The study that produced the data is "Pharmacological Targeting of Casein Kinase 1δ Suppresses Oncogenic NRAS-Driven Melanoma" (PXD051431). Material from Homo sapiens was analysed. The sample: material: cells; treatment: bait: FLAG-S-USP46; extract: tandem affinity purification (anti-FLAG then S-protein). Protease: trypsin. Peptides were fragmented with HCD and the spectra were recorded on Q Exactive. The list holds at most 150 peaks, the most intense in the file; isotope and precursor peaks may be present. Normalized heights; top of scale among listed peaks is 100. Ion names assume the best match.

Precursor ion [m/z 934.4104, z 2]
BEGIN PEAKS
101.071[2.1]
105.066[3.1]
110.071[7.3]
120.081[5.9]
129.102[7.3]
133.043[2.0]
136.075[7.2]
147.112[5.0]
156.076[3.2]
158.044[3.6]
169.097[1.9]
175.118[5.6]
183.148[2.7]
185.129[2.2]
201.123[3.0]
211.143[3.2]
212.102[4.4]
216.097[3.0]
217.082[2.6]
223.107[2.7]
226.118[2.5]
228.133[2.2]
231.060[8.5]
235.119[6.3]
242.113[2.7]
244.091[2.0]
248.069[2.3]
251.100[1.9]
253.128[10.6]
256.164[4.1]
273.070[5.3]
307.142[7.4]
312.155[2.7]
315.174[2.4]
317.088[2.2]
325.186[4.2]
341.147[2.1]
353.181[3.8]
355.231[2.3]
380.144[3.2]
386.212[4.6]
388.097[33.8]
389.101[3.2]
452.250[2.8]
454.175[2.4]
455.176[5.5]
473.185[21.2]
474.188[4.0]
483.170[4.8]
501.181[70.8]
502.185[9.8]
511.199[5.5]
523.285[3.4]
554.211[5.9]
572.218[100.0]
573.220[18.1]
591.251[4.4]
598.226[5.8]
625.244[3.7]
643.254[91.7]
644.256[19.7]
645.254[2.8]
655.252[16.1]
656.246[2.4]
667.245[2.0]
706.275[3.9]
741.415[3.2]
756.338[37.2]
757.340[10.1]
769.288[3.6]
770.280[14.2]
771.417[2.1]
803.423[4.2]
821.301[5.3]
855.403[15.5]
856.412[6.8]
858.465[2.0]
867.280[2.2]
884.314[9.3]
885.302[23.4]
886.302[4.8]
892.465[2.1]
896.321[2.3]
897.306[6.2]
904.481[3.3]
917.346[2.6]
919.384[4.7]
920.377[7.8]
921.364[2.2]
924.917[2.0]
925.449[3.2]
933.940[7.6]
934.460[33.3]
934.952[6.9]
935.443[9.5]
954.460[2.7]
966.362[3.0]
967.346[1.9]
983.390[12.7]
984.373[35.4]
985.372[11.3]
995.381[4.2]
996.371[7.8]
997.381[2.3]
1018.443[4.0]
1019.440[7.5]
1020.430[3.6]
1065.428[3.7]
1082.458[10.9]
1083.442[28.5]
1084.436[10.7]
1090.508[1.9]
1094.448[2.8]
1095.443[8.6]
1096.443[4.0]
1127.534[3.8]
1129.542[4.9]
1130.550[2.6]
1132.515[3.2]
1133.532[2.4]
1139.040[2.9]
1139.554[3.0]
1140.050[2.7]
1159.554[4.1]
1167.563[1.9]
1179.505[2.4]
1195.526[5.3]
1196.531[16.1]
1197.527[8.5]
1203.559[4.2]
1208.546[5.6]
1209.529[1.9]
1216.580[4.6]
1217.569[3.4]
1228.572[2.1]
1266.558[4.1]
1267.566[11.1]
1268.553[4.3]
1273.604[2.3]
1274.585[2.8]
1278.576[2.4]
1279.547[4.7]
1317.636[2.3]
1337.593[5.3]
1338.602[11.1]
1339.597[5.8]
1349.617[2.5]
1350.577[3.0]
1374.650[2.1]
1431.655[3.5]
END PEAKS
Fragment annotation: y1 +K (147.112); y2 +C(cam) (307.142); y3 +M(ox) (454.175); y4 +G (511.199); y5 +S (598.226); y6 +G (655.252); y7 +N (769.288); y8 +D (884.314); b1 +(ac)-D (158.044); b2 +D (273.070); b3 +D (388.097); y1-H2O (129.102); y6-CH4SO (591.251); y8-NH3 (867.280); b11-H2O (1195.526); b11-NH3 (1196.531); imm. C(cam) (133.043); b3 iso1 (389.101); b11-NH3 iso1 (1197.527)
Likeliest peptide: (ac)-DDDTAVLVIDNGSGM(ox)C(cam)K
Certainty: 80%
Runners-up: (ac)-DDDTAVLIVDNGSGM(ox)C(cam)K 10%
The peaks leave doubt about the order of one residue pair.